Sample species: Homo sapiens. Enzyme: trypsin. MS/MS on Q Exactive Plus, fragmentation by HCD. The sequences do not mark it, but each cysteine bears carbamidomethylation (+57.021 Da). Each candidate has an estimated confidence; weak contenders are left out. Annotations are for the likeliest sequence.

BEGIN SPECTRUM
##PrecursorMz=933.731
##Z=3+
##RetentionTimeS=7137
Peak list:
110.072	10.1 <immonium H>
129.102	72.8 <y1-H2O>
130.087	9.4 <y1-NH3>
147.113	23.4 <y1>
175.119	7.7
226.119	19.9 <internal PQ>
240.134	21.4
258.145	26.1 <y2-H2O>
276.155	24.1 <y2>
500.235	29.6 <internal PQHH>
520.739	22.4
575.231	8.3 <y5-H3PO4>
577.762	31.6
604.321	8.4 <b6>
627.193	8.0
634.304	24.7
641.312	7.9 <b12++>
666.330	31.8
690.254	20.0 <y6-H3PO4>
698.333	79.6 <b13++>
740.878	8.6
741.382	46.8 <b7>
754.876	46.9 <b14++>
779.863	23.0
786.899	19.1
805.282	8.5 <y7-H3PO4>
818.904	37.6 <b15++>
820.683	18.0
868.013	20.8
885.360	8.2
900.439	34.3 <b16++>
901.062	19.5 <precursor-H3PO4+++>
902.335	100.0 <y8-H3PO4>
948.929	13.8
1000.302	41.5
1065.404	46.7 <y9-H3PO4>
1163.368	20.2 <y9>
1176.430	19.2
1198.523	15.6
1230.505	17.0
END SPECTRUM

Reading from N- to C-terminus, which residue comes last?
Lysine, written K.

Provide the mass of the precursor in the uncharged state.
A neutral mass of 2798.171 Da follows from (m/z − 1.00728) × 3.

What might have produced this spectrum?
AGIPQHHPPM(+15.99)AQNLQYPDDS(+79.97)DDEK (confidence 98%)

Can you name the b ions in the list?
b6, b7, b12, b13, b14, b15 and b16.

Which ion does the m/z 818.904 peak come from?
The ion observed at m/z 818.904 is b15++. It represents the first 15 residues (AGIPQHHPPMAQNLQ), charge 2+.

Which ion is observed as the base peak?
The peak at m/z 902.335 is the ion y8-H3PO4, which here means the last 8 residues (PDDSDDEK), charge 1+ after loss of phosphoric acid.